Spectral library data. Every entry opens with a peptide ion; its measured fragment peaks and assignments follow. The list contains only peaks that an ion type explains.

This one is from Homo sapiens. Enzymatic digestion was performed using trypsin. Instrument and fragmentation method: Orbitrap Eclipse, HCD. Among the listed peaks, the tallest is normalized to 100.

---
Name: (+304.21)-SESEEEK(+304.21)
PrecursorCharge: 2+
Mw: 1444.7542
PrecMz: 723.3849
mass_to_charge: [451.320, 866.405, 995.447, 737.363, 521.288, 608.320, 925.479, 305.214, 580.362, 392.246, 709.406, 1054.521, 709.367, 838.447, 493.293, 364.251, 967.449, 714.379, 562.353]
int: [100, 75, 61, 57, 50, 45, 45, 44, 43, 40, 35, 23, 19, 19, 19, 15, 14, 12, 11]
ann: ["y1", "b5", "b6", "b4", "b2", "b3", "y5", "cleaved tag", "y2", "b1", "y3", "y6", "a4", "y4", "a2", "a1", "a6", "precursor-H2O^2+", "y2-H2O"]
Posterior probability: 99%

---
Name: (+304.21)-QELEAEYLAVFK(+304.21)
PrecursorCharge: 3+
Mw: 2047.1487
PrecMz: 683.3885
mass_to_charge: [1004.518, 598.386, 136.075, 451.318, 804.439, 1167.581, 697.454, 875.476, 675.397, 768.491, 562.313, 201.086, 120.080, 305.213, 433.271, 277.154, 1139.585, 185.128, 249.159, 776.445, 881.575, 1280.664, 976.524, 293.112, 986.508, 330.128, 312.118, 243.133, 1351.700]
int: [100, 77, 58, 50, 40, 27, 25, 24, 23, 21, 20, 15, 10, 9, 7, 5, 4, 3, 3, 3, 3, 3, 3, 3, 3, 2, 2, 2, 2]
ann: ["b6", "y2", "immonium Y", "y1", "b4", "b7", "y3", "b5", "b3", "y4", "b2", "int EA", "immonium F", "cleaved tag", "b1", "int YL", "a7", "int LA", "int YL-CO", "a4", "y5", "b8", "a6", "int EY", "b6-H2O", "int EAE", "int EAE-H2O", "int EL", "b9"]
Posterior probability: 99%

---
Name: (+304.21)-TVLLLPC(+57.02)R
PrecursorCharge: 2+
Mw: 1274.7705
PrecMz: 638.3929
mass_to_charge: [731.498, 415.176, 618.414, 175.119, 432.202, 505.330, 844.582, 406.262, 870.522, 528.260, 318.123, 658.371, 771.453, 545.287, 305.215, 477.336, 629.389, 487.320]
int: [100, 86, 74, 60, 60, 44, 35, 33, 29, 22, 22, 19, 15, 14, 11, 9, 8, 7]
ann: ["b4", "y3-NH3", "b3", "y1", "y3", "b2", "b5", "b1", "y7", "y4-NH3", "y2-NH3", "y5", "y6", "y4", "cleaved tag", "a2", "precursor-H2O^2+", "b2-H2O"]
Posterior probability: 99%

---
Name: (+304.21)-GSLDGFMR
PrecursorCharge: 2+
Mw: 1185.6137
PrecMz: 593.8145
mass_to_charge: [510.249, 175.119, 677.378, 734.399, 289.133, 881.467, 120.081, 853.473, 158.092, 449.268, 493.222, 305.214, 562.352, 362.236, 608.249, 306.159, 534.357, 738.359, 320.124, 177.102, 436.201, 112.087, 453.227, 373.172, 625.275, 584.807, 205.097, 825.391, 721.335]
int: [100, 26, 16, 16, 13, 11, 10, 8, 6, 6, 5, 4, 3, 3, 3, 3, 3, 3, 2, 2, 2, 2, 2, 2, 1, 1, 1, 1, 1]
ann: ["y4", "y1", "b4", "b5", "y2-NH3", "b6", "immonium F", "a6", "y1-NH3", "b2", "y4-NH3", "cleaved tag", "b3", "b1", "y5-NH3", "y2", "a3", "y6", "int DGF", "int GF-CO", "y3-NH3", "immonium R-NH3", "y3", "int SLDG", "y5", "precursor-H2O^2+", "int GF", "y7", "y6-NH3"]
Posterior probability: 99%

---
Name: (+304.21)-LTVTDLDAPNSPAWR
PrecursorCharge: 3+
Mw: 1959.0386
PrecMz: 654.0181
mass_to_charge: [827.413, 834.486, 519.344, 418.297, 618.412, 898.449, 730.360, 529.286, 1013.475, 616.318, 501.334, 1062.596, 217.081, 175.118, 201.122, 719.459, 229.117, 212.102, 305.213, 414.210, 600.402, 299.134, 810.388, 512.260, 390.302, 445.192, 590.417, 344.144, 1133.633, 159.091, 713.334, 432.234, 405.697, 361.197, 344.170, 701.448, 199.070, 183.112, 189.086]
int: [100, 80, 59, 47, 44, 34, 27, 27, 25, 23, 20, 19, 19, 18, 17, 17, 16, 15, 14, 13, 11, 9, 9, 9, 8, 8, 7, 7, 7, 7, 6, 6, 5, 5, 5, 5, 5, 4, 4]
ann: ["y7", "b5", "b2", "b1", "b3", "y8", "y6", "y4", "y9", "y5", "b2-H2O", "b7", "int TD", "y1", "int TV", "b4", "int DL", "int PN", "cleaved tag", "y7^2+", "b3-H2O", "int PNS", "y7-NH3", "y4-NH3", "a1", "int TDLD", "a3", "int DLD", "b8", "immonium W", "y6-NH3", "y3", "y7-NH3^2+", "y2", "y2-NH3", "b4-H2O", "int TD-H2O", "int TV-H2O", "int TD-CO"]
Posterior probability: 99%